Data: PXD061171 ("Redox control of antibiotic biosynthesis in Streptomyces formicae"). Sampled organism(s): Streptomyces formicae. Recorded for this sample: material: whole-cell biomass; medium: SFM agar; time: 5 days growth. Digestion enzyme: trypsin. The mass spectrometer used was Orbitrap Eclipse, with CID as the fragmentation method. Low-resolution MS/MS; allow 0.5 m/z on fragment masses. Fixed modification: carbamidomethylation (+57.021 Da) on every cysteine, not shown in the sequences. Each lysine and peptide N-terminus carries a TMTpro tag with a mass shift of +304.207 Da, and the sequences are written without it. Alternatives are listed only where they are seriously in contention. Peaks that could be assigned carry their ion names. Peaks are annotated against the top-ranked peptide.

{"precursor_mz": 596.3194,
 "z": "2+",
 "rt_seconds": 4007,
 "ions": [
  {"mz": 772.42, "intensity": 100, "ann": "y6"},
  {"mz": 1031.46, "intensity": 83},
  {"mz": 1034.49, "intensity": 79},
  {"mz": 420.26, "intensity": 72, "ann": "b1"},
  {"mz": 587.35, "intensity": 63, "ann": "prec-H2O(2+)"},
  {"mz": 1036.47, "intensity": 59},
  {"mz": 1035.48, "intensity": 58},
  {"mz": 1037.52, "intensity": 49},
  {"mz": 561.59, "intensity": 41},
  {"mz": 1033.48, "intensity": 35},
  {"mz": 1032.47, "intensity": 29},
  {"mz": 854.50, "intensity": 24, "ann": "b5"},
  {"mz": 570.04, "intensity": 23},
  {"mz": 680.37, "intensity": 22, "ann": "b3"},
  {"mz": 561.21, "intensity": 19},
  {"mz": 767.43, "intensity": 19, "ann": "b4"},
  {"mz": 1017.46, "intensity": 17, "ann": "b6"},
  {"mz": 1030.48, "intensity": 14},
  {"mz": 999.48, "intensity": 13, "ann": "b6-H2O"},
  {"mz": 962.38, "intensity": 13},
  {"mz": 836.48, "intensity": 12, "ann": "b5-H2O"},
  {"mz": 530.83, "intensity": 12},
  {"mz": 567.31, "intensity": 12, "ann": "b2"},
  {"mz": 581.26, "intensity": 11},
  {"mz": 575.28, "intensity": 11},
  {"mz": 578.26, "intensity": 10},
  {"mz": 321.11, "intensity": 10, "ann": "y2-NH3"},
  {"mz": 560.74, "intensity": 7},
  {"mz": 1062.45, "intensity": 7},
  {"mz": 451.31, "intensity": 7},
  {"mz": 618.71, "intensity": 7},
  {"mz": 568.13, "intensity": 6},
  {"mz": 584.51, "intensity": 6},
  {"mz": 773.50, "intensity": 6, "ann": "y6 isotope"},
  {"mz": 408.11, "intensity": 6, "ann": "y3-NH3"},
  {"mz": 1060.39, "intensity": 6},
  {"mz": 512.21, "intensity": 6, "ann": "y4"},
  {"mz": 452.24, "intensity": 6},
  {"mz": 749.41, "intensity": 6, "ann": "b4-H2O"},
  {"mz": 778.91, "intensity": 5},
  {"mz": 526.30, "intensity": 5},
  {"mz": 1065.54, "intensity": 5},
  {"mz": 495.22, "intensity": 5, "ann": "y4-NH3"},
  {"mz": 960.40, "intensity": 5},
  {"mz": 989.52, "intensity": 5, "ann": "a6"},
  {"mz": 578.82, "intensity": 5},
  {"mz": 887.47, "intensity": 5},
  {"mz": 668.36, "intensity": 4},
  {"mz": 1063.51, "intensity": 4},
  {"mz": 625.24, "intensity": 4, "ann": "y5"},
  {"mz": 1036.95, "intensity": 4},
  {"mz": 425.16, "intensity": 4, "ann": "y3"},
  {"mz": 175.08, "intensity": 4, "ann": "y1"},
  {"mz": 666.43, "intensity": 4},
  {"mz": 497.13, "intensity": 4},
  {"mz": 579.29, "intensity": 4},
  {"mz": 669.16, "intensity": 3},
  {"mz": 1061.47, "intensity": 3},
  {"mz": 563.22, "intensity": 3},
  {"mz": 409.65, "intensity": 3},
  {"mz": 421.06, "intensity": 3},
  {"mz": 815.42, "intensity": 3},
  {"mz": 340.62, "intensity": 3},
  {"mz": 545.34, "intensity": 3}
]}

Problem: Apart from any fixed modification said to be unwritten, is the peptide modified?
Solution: No, none.

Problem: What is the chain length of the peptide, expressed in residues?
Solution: It contains 7 residues.

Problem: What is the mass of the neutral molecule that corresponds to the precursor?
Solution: 1190.624 Da [(m/z − 1.00728) × 2].

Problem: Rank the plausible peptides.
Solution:
* DFLSSYR | 99%

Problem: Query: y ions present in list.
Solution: y1, y3, y4, y5 and y6.

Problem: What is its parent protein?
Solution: Mini-circle protein (KY5_7687c, A0A291QMQ2), residues 49 to 55.

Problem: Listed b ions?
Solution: b1, b2, b3, b4, b5 and b6.